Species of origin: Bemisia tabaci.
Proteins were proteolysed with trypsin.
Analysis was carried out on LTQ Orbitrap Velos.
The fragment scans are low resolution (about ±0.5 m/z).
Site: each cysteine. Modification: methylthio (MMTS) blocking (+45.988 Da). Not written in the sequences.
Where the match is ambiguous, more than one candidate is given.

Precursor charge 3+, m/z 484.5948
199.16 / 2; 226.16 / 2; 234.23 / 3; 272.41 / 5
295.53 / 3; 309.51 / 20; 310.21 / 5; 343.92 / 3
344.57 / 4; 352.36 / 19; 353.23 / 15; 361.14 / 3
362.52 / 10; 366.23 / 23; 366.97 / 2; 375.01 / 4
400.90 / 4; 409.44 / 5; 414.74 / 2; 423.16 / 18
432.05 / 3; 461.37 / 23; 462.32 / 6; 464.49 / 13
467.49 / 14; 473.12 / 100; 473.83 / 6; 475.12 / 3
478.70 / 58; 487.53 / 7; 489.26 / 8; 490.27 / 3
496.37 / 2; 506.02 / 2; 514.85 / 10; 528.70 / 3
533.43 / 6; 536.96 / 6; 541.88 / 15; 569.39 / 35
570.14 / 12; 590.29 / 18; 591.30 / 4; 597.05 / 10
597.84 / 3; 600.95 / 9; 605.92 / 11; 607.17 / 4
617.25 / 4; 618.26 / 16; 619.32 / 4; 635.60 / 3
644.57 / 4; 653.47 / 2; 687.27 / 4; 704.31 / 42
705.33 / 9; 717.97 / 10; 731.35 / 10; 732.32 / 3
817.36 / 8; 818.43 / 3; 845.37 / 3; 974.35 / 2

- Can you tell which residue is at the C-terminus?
  Lysine (K).

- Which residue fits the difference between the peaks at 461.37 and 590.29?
  The observed gap, 128.92, agrees with the residue mass of glutamate (E), 129.04.

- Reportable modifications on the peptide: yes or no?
  The answer is no.

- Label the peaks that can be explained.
  234.23 y2, 461.37 y4, 590.29 y5, 704.31 y6, 817.36 y7, 409.44 y7++, 473.12 y8++, 541.88 y9++, 605.92 y10++, 496.37 b8++, 464.49 y8-H2O++, 597.05 y10-H2O++, 489.26 b4-H2O, 618.26 b5-NH3, 600.95 b10-H2O++, 478.70 precursor-H2O+++, 462.32 y4 13C, 591.30 y5 13C, 619.32 b5-NH3 13C, 705.33 y6 13C, 818.43 y7 13C

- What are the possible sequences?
  1. QLQHQLNEVQSK (90%)

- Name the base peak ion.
  Identity of m/z 473.12: y8++ - the last 8 residues (QLNEVQSK), charge 2+.

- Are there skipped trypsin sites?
  No site was missed.

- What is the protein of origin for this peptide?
  Myosin heavy chain, muscle (BEMITA_LOCUS1370, A0A9P0A0Z4), residues 1253 to 1264.